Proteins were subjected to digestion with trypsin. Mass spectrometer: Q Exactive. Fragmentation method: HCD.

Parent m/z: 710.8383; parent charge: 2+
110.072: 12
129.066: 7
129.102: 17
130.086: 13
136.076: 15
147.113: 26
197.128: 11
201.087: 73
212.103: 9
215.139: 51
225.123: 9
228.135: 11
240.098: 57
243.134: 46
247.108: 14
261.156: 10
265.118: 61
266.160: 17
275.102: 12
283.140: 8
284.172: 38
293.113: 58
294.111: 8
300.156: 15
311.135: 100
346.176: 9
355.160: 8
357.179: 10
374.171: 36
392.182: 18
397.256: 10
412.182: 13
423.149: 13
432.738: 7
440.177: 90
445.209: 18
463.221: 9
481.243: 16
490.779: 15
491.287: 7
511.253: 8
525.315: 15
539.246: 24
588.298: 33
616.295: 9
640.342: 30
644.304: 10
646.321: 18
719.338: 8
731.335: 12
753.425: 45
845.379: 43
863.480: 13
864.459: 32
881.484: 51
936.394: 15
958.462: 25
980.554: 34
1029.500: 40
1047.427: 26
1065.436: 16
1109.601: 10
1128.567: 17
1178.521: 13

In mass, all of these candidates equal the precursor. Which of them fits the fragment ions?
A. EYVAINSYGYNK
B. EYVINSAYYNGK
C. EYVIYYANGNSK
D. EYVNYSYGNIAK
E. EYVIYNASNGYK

EYVAINSYGYNK, listed as A. Matches (b and y ions) = 13 for A, 8 for B, 6 for C, 6 for D and 7 for E.

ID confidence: 99%
Explained peaks:
y1-H2O+ 129.102
y1-NH3+ 130.086
Imm-Y 136.076
y1+ 147.113
y2+ 261.156
a2+ 265.118
b2-H2O+ 275.102
b2+ 293.113
b3-H2O+ 374.171
b3+ 392.182
b4-H2O+ 445.209
b4+ 463.221
y4+ 481.243
y5+ 644.304
y11++ 646.321
y6+ 731.335
y7+ 845.379
y8+ 958.462
y9+ 1029.500
y10+ 1128.567